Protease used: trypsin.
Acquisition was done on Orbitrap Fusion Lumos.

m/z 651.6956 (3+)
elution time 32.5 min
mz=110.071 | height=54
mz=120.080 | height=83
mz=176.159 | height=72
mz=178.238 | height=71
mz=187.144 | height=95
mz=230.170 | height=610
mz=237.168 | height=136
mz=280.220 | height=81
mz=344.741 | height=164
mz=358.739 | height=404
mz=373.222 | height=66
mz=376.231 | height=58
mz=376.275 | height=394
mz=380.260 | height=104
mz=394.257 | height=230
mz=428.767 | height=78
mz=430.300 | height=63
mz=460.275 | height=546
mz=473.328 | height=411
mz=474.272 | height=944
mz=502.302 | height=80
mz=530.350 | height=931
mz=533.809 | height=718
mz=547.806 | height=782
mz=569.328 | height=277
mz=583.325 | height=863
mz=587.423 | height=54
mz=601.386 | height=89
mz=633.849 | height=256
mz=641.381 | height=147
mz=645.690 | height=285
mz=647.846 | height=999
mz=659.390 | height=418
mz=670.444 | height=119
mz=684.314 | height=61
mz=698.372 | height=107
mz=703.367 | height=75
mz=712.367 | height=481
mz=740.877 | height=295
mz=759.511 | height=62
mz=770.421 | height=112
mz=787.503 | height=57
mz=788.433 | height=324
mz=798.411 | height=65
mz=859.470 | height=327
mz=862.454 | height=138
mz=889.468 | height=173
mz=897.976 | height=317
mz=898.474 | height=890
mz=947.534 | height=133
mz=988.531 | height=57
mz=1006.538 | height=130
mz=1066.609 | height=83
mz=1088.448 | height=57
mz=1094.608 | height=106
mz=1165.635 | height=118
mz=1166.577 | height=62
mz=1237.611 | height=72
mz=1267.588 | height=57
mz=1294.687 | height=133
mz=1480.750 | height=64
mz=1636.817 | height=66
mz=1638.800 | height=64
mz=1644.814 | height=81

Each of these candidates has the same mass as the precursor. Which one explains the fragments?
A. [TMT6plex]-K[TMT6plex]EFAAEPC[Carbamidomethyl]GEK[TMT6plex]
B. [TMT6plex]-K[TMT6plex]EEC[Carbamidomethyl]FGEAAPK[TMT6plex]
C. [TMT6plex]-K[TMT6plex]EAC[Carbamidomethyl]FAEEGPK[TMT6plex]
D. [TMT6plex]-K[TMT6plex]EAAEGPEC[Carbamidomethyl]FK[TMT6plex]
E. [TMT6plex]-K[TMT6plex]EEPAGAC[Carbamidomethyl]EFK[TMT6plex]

C fits best.

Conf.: high, 99%
Identified fragments: 376.275: y1, 473.328: y2, 237.168: y2²⁺, 530.350: y3, 659.390: y4, 788.433: y5, 859.470: y6, 1006.538: y7, 1166.577: y8, 1237.611: y9, 587.423: b1, 358.739: b2²⁺, 787.503: b3, 394.257: b3²⁺, 947.534: b4, 474.272: b4²⁺, 1094.608: b5, 547.806: b5²⁺, 1165.635: b6, 583.325: b6²⁺, 1294.687: b7, 647.846: b7²⁺, 712.367: b8²⁺, 1480.750: b9, 740.877: b9²⁺, 641.381: y4-H2O, 770.421: y5-H2O, 988.531: y7-H2O, 703.367: b8-H2O²⁺, 759.511: a3, 1066.609: a5, 645.690: p-H2O³⁺, 120.080: F immonium, 230.170: tag ion